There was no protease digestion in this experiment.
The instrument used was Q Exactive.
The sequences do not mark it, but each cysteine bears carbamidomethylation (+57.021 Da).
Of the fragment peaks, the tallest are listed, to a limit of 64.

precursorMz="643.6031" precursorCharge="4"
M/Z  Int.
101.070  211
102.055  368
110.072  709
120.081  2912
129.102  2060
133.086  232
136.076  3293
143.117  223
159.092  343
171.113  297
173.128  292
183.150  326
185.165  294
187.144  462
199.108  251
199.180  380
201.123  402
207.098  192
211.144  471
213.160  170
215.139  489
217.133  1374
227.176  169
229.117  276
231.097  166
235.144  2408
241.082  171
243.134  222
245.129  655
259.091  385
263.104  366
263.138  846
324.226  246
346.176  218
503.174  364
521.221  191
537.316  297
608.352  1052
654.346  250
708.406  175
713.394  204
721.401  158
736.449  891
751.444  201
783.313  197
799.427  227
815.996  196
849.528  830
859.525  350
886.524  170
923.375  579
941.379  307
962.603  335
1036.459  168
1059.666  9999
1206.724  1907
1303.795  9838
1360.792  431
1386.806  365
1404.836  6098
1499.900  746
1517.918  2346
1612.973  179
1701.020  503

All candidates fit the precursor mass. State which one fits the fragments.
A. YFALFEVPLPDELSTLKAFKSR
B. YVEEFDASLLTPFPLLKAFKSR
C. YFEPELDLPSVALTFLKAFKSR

Option B. The counts of b and y ions that match are 4 for A, 16 for B and 4 for C.

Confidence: 99%
Annotated peaks:
537.316: y_4
608.352: y_5
736.449: y_6
849.528: y_7
962.603: y_8
1059.666: y_9
1206.724: y_10
1303.795: y_11
1404.836: y_12
1517.918: y_13
815.996: y_14^2
859.525: y_15^2
263.138: b_2
521.221: b_4
783.313: b_6
941.379: b_8
1386.806: y_12-H2O
1499.900: y_13-H2O
1612.973: y_14-H2O
1701.020: y_15-NH3
886.524: y_16-NH3^2
245.129: b_2-H2O
923.375: b_8-H2O
1036.459: b_9-H2O
235.144: a_2
171.113: int. TP-CO
173.128: int. SL-CO
183.150: int. PL-CO
187.144: int. LT-CO
199.108: int. TP
199.180: int. LL-CO
201.123: int. SL
211.144: int. PL
215.139: int. LT
227.176: int. LL
229.117: int. VE
231.097: int. EE-CO
241.082: int. EE-H2O
259.091: int. EE
263.104: int. FD
324.226: int. PLL
346.176: int. TPF
102.055: immonium E
120.081: immonium F
136.076: immonium Y